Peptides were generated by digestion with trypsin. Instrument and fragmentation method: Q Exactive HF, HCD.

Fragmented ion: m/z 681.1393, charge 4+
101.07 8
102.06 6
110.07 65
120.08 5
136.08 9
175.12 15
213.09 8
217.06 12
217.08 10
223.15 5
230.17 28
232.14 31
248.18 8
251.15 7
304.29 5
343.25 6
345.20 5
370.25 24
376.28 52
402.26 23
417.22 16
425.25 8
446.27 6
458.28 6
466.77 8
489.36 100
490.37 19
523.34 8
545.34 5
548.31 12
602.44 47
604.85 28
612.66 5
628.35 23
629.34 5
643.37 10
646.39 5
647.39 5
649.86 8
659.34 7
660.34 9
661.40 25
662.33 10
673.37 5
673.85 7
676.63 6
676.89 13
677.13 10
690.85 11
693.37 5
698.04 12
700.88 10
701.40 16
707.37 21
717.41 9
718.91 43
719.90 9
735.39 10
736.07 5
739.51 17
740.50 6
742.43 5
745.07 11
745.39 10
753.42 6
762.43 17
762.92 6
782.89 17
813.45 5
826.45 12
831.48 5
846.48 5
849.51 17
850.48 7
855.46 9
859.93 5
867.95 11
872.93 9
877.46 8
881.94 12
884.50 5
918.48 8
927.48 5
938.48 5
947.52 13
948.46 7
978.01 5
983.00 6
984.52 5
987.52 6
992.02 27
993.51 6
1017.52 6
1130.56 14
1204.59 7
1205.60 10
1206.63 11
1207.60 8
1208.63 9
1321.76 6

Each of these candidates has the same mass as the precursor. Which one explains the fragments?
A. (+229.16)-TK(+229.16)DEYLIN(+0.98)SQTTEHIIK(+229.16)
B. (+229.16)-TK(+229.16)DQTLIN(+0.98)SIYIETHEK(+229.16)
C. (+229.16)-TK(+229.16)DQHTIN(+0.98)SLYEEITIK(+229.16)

(+229.16)-TK(+229.16)DEYLIN(+0.98)SQTTEHIIK(+229.16), option A. Counting the matched b and y ions gives 21 for A, 3 for B and 5 for C.

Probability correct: 99%
Peaks accounted for:
101.07 Imm-Q
102.06 Imm-E
110.07 Imm-H
136.08 Imm-Y
223.15 internal HI-28
230.17 tag ion
251.15 internal HI
370.25 y4^2
376.28 y1
402.26 b3^2
466.77 b4^2
489.36 y2
548.31 b5^2
602.44 y3
604.85 b6^2
643.37 y9^2
661.40 b7^2
676.63 p-18^4
676.89 p-17^4
700.88 y10^2
707.37 b14^3
718.91 b8^2
739.51 y4
745.07 b15^3
753.42 b9-18^2
762.43 b9^2
826.45 b10^2
867.95 b11-18^2
918.48 b12-18^2
927.48 b12^2
983.00 b13-18^2
992.02 b13^2
1017.52 y15^2
1321.76 b7